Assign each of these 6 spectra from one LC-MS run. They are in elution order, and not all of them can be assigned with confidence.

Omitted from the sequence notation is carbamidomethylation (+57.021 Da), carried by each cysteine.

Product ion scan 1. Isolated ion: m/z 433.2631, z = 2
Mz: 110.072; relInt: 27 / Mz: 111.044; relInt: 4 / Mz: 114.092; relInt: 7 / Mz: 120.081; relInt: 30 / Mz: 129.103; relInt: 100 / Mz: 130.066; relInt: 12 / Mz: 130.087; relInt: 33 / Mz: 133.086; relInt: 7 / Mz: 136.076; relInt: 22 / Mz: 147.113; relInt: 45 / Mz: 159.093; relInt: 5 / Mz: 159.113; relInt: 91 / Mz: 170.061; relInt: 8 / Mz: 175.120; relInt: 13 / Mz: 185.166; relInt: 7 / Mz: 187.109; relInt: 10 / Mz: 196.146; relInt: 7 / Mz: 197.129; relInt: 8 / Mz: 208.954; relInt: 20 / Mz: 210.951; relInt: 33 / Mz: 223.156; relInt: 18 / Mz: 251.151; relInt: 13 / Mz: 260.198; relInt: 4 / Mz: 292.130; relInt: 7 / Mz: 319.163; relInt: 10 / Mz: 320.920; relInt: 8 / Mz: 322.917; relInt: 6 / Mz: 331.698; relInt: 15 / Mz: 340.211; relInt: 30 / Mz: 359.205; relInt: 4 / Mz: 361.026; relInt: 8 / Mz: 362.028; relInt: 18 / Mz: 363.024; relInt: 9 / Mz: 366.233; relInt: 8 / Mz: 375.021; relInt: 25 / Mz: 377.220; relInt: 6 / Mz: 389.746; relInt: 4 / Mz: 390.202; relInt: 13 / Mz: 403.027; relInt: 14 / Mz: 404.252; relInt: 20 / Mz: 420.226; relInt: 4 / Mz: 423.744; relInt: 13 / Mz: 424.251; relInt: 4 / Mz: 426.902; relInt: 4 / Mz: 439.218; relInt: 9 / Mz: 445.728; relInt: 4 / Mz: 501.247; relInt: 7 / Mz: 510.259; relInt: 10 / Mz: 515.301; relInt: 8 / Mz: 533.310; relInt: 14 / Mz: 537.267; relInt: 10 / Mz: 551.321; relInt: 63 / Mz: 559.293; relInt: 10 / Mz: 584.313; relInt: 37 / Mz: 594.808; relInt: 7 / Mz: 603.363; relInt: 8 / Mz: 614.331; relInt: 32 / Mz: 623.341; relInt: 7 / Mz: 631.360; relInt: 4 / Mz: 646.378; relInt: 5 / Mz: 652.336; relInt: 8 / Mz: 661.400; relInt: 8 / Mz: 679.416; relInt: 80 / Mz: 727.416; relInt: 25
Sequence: SVKFGSIK
Confidence: secure
Could also be: none found
Mods: none
Formula: C40H68N10O11
Backbone bonds with an ion: 6 of 7
Source protein: 72 kDa type IV collagenase (MMP2, P08253)
Organism: Homo sapiens
Order not shown by the fragments: G5-S6
Peak identities:
y1+: 147.113
y2+: 260.198
y4+: 404.252
y5+: 551.321
y6+: 679.416
y6++: 340.211
y7++: 389.746
b2+: 187.109
y1-H2O+: 129.103
y1-NH3+: 130.087
y5-H2O+: 533.310
y6-H2O+: 661.400
y6-NH3++: 331.698
a2+: 159.113
internal-FGS: 292.130
internal-KFGS: 420.226
imm(F): 120.081

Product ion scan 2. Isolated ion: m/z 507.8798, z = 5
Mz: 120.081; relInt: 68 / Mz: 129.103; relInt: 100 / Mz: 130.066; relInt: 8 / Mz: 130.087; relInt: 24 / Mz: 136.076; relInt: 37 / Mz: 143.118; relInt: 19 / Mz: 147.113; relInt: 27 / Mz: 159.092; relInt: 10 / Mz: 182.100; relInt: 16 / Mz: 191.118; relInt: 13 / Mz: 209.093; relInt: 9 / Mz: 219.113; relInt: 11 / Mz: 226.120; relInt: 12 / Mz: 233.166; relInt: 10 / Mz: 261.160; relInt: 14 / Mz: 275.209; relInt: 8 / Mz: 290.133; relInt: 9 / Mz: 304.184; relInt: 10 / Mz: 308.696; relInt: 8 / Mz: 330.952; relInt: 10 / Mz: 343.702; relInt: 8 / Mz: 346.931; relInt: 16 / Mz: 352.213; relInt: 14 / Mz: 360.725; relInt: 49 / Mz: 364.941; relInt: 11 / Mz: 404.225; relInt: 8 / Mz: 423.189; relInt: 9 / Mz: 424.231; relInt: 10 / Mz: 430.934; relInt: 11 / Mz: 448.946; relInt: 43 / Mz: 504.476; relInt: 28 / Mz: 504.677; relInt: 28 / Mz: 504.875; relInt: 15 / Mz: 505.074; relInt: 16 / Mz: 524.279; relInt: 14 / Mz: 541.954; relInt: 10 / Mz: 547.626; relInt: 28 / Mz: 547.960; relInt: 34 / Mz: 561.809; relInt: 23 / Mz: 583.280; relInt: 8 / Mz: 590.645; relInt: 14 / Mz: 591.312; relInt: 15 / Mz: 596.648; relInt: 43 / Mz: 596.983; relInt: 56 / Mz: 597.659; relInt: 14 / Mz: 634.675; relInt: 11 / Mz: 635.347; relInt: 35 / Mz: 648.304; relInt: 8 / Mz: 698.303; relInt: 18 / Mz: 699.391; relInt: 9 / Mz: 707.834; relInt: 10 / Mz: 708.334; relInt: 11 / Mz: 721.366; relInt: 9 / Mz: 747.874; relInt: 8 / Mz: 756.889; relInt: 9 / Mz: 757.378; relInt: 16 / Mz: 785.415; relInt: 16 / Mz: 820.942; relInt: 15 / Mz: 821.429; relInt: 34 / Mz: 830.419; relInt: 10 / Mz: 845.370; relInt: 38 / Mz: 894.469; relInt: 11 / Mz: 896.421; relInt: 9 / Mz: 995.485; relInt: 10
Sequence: NKKTYIFAGDKFWRYNEVKK
Confidence: secure
Could also be: none found
Mods: none
Formula: C120H179N31O30
Backbone bonds with an ion: 8 of 19
Source protein: 72 kDa type IV collagenase (MMP2, P08253)
Organism: Homo sapiens
Order not shown by the fragments: N1-I6, G9-D10, K11-F12, W13-E17
Peak identities:
y1+: 147.113
y2+: 275.209
y8++: 561.809
y10++: 699.391
y12++: 785.415
y13++: 820.942
y13+++: 547.626
y14++: 894.469
y14+++: 596.648
b17+++: 721.366
y1-H2O+: 129.103
y1-NH3+: 130.087
b2-NH3+: 226.120
precursor-NH3^5: 504.476
imm(F): 120.081
imm(Y): 136.076
imm(W): 159.092
precursor-NH3^5 iso1: 504.677
precursor-NH3^5 iso2: 504.875
precursor-NH3^5 iso3: 505.074
y13+++ iso1: 547.960
y14+++ iso1: 596.983

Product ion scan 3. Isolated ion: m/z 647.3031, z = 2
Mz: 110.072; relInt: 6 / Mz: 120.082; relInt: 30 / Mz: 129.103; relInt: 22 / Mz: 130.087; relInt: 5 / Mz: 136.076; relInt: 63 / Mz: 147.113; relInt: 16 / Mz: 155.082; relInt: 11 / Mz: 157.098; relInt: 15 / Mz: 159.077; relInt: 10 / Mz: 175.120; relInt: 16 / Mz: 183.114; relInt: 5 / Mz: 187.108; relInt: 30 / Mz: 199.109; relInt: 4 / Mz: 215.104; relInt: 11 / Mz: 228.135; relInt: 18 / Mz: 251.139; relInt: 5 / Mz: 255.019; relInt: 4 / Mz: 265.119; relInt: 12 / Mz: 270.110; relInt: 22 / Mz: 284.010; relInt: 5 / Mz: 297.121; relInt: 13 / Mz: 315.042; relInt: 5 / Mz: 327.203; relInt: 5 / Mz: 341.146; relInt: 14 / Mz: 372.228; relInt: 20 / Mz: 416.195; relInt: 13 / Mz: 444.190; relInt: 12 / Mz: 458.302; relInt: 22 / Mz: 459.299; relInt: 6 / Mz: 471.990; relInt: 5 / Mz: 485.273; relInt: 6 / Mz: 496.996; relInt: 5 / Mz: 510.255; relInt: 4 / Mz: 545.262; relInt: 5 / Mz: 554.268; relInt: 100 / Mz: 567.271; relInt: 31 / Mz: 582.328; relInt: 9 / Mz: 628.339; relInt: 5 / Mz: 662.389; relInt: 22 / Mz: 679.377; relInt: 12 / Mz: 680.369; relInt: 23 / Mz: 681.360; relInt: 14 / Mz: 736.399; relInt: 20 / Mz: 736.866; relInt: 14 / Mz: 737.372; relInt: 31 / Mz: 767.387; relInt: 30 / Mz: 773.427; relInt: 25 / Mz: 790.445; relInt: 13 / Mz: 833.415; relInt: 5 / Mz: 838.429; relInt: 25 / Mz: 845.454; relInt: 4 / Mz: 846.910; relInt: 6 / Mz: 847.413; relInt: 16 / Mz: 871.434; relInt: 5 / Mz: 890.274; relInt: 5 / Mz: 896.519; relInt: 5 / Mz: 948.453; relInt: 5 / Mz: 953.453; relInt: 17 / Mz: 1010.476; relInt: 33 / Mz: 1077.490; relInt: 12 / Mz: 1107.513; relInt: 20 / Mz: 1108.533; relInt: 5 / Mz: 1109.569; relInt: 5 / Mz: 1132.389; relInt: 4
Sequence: GEPGDASLGFGMR
Confidence: secure
Could also be: none found
Mods: none
Formula: C54H84N16O19S
Backbone bonds with an ion: 8 of 12
Source protein: Collagen alpha-1(XVIII) chain (COL18A1, P39060)
Organism: Homo sapiens
Order not shown by the fragments: G1-E2, S7-L8, F10-M12
Peak identities:
y1+: 175.120
y4+: 510.255
y5+: 567.271
y7+: 767.387
y8+: 838.429
y9+: 953.453
y10+: 1010.476
y11+: 1107.513
y11++: 554.268
b4+: 341.146
y11-H2O++: 545.262
a2+: 159.077
internal-PGD: 270.110
imm(F): 120.082

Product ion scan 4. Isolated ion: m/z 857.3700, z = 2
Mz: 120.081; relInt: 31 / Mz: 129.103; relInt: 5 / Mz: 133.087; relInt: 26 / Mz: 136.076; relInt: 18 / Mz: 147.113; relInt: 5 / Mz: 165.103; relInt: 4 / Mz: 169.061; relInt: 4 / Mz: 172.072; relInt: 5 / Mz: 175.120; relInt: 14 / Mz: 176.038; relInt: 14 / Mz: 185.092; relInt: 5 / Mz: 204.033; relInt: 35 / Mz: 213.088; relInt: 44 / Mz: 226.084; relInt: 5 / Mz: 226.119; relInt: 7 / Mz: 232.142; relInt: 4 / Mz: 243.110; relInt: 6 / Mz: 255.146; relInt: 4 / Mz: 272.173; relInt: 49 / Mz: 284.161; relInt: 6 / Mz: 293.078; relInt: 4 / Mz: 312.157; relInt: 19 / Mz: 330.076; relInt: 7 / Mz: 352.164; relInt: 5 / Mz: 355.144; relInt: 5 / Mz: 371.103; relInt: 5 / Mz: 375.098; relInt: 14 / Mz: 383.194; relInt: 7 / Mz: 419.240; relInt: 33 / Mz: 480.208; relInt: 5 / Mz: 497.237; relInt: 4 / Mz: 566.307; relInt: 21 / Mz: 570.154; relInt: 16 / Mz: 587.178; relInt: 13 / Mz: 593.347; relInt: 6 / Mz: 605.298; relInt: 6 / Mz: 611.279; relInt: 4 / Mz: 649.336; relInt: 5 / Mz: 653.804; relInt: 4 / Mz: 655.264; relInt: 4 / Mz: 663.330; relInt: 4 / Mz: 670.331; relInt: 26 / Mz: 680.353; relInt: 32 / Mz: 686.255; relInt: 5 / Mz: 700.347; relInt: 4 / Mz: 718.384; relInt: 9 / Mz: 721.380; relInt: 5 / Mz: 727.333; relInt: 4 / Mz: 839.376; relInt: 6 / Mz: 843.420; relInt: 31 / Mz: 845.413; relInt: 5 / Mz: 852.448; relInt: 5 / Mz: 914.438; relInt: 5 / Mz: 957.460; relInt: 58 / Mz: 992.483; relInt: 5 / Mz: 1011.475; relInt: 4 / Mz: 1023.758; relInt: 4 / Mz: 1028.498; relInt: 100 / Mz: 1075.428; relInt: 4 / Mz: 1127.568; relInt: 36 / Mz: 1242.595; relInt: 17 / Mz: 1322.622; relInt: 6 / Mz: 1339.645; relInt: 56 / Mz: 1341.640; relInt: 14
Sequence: (+43.01)-CGNPDVANYNFFPR
Confidence: probable
Could also be: none found
Mods: carbamylation on the N-terminus
Formula: C75H104N22O23S
Backbone bonds with an ion: 11 of 13
Source protein: 72 kDa type IV collagenase (MMP2, P08253)
Organism: Homo sapiens
Order not shown by the fragments: C1-N3
Peak identities:
y1+: 175.120
y2+: 272.173
y3+: 419.240
y4+: 566.307
y5+: 680.353
y6+: 843.420
y7+: 957.460
y8+: 1028.498
y9+: 1127.568
y10+: 1242.595
y11+: 1339.645
y11++: 670.331
b6+: 686.255
y2-NH3+: 255.146
y5-NH3+: 663.330
y8-NH3+: 1011.475
y11-NH3+: 1322.622
internal-GN: 172.072
internal-PD-CO: 185.092
internal-PD: 213.088
internal-PDV: 312.157
internal-PDVA: 383.194
internal-PDVAN: 497.237
imm(F): 120.081
imm(Y): 136.076

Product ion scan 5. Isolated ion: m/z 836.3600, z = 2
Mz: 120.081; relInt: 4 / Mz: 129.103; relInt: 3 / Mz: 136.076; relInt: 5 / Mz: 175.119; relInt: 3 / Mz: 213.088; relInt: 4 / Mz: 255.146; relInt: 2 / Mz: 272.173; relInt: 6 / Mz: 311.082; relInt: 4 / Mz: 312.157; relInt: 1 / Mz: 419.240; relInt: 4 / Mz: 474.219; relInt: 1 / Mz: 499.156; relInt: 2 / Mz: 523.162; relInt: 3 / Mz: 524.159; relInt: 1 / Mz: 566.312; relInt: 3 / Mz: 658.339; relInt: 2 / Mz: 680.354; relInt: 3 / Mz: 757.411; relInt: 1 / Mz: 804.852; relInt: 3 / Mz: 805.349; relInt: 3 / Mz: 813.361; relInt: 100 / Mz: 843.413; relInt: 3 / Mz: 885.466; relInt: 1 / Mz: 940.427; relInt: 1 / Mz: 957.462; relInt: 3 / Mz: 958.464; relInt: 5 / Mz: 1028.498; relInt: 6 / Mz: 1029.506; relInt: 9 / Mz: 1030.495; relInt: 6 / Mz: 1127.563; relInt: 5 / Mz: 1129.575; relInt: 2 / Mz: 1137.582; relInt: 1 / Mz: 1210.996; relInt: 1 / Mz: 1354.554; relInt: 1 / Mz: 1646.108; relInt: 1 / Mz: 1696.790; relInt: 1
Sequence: CGN(+0.98)PDVANYNFFPR
Confidence: favoured
Could also be: CGNPDVANYNFFPR as its M+1 isotope (outside chance)
Source protein: 72 kDa type IV collagenase (MMP2, P08253)
Organism: Homo sapiens
Peak identities for the leading candidate:
y1+: 175.119
y2+: 272.173
y3+: 419.240
y4+: 566.312
y5+: 680.354
y6+: 843.413
y7+: 957.462
y8+: 1028.498
y9+: 1127.563
y2-NH3+: 255.146
y7-NH3+: 940.427
internal-PDV: 312.157
imm(F): 120.081
imm(Y): 136.076

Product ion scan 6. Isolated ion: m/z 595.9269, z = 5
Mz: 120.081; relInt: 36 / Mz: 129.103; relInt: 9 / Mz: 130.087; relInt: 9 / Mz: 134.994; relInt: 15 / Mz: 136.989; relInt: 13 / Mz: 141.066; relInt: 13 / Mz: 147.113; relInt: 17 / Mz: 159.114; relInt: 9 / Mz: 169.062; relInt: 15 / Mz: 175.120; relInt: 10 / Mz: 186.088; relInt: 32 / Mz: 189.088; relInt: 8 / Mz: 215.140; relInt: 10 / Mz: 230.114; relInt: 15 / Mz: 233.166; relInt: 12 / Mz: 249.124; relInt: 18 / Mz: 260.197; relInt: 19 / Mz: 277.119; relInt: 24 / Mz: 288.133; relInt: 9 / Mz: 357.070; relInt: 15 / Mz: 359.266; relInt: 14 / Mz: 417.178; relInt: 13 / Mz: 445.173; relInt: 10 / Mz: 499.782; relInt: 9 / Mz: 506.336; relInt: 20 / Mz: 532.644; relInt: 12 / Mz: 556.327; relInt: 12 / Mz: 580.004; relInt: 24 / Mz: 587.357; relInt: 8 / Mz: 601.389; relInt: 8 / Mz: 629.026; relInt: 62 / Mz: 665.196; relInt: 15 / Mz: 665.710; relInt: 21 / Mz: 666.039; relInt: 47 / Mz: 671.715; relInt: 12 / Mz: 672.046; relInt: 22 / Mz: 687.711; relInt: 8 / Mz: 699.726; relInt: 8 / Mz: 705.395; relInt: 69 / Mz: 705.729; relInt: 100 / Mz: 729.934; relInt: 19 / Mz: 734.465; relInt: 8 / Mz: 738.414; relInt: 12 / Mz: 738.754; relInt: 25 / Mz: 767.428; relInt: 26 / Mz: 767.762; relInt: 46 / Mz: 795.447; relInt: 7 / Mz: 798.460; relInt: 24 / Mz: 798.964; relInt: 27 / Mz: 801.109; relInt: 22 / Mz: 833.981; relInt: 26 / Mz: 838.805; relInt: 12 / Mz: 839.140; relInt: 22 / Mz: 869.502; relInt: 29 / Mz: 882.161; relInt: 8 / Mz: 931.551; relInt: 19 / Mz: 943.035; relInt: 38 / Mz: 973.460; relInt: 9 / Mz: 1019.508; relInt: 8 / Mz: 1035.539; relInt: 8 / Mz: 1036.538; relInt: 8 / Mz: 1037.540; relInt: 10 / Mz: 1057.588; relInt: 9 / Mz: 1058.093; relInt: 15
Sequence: ANFELTSVTQFAAHQENKRLVGFVIR
Confidence: secure
Could also be: none found
Mods: none
Formula: C134H211N39O38
Backbone bonds with an ion: 13 of 25
Source protein: DCC-interacting protein 13-beta (APPL2, Q8NEU8)
Organism: Homo sapiens
Order not shown by the fragments: A1-N2, F3-E4, Q15-I25
Peak identities:
y1+: 175.120
y12++: 729.934
y13++: 798.460
y13+++: 532.644
y14++: 833.981
y14+++: 556.327
y15++: 869.502
y15+++: 580.004
y16++: 943.035
y16+++: 629.026
y17+++: 671.715
y18++: 1057.588
y18+++: 705.395
y19+++: 738.414
y20+++: 767.428
y21+++: 801.109
y22+++: 838.805
b2+: 186.088
b2-NH3+: 169.062
b4-NH3+: 445.173
internal-TS: 189.088
internal-LT: 215.140
internal-TQ: 230.114
internal-FE-CO: 249.124
internal-FE: 277.119
imm(F): 120.081
y17+++ iso1: 672.046
y18+++ iso1: 705.729
y19+++ iso1: 738.754
y20+++ iso1: 767.762
y13++ iso1: 798.964
y22+++ iso1: 839.140
y18++ iso1: 1058.093

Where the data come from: Sampled organism(s): Homo sapiens. Protease used: trypsin. The experiment used HCD for fragmentation.